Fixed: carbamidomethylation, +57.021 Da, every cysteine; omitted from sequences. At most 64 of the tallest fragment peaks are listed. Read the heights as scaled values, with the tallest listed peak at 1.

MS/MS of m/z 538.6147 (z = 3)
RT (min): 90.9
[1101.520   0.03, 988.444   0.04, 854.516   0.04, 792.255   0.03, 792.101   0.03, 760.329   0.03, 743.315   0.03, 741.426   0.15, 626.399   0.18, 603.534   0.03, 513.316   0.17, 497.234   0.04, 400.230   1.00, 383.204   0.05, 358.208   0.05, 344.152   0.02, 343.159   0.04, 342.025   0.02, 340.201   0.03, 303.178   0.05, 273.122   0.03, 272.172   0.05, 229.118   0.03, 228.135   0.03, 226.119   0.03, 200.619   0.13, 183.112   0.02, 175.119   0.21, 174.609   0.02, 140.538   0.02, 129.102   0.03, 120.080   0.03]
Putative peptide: AGSGIEMNLDLIPQR
Confidence: confident
Runners-up: -
PTMs: none | Formula: C68H116N20O23S | Calculated mass: 1612.8243 Da | Precursor mass error: -1.3 ppm | Protein match: Phosphoribosylformylglycinamidine synthase subunit PurL (purL, P12042) | Location: 290-304 | Organism: Bacillus subtilis | Observed mass: 1612.822 Da
Marked peaks:
  400.230 y(3)
  175.119 y(1)
  626.399 y(5)
  513.316 y(4)
  741.426 y(6)
  200.619 y(3)^2
  383.204 y(3)-17
  303.178 y(2)
  497.234 b(6)-18
  343.159 int. NLD
  988.444 b(10)
  854.516 y(7)
  1101.520 b(11)
  273.122 b(4)
  760.329 b(8)
  228.135 int. NL
  229.118 int. LD
  226.119 int. PQ

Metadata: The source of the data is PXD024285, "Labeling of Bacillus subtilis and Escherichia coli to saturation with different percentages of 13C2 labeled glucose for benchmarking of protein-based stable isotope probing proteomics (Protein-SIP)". Species in the dataset: Escherichia coli and Bacillus subtilis subsp. subtilis 6051-HGW. Conditions of this sample: strain: ATCC 6051; material: cells; medium: Bacillus minimal medium with glucose; treatment: glucose-2-13C labeling; dose: 0% 13C2 glucose (natural abundance). For digestion, trypsin was used. Fragmentation was carried out by HCD, with Q Exactive Plus as the instrument.